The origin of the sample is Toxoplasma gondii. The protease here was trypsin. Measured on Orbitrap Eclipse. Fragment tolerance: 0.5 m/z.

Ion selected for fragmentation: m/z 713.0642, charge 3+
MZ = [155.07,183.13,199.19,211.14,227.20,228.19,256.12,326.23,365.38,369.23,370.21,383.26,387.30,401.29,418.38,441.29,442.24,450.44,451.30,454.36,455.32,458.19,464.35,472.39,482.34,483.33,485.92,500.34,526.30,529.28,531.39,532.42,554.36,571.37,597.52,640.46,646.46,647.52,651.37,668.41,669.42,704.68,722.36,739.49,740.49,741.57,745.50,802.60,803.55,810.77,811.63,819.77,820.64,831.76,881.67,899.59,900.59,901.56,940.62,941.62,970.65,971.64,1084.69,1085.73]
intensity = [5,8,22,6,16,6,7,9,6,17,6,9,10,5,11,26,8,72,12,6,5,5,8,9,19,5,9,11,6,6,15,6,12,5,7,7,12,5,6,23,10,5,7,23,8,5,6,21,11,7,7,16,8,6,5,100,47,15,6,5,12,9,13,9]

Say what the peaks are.
* 418.38 = y4
* 531.39 = y5 +I
* 646.46 = y6 +D
* 745.50 = y7 +V
* 802.60 = y8 +G
* 899.59 = y9 +P
* 450.44 = y9(2+)
* 970.65 = y10 +A
* 485.92 = y10(2+)
* 1084.69 = y11 +N
* 819.77 = y16(2+)
* 227.20 = b2 +LL
* 500.34 = b5 +SSV
* 597.52 = b6 +P
* 940.62 = b9 +IDD
* 668.41 = b13(2+)
* 881.67 = y9-H2O
* 383.26 = b4-H2O
* 482.34 = b5-H2O
* 199.19 = a2
* 472.39 = a5
* 483.33 = b5-H2O+i
* 532.42 = y5+i
* 647.52 = y6+i
* 803.55 = y8+i
* 900.59 = y9+i
* 971.64 = y10+i
* 1085.73 = y11+i

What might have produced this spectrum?
LLSSVPIDDLNAPGVDIGTLK 0.99

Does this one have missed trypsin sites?
No, none.

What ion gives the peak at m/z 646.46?
m/z: 646.46 | Ion: y6 | Description: the last 6 residues (DIGTLK), charge 1+

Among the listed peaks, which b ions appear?
b2, b5, b6, b9 and b13.

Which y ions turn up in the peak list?
y4, y5, y6, y7, y8, y9, y10, y11 and y16.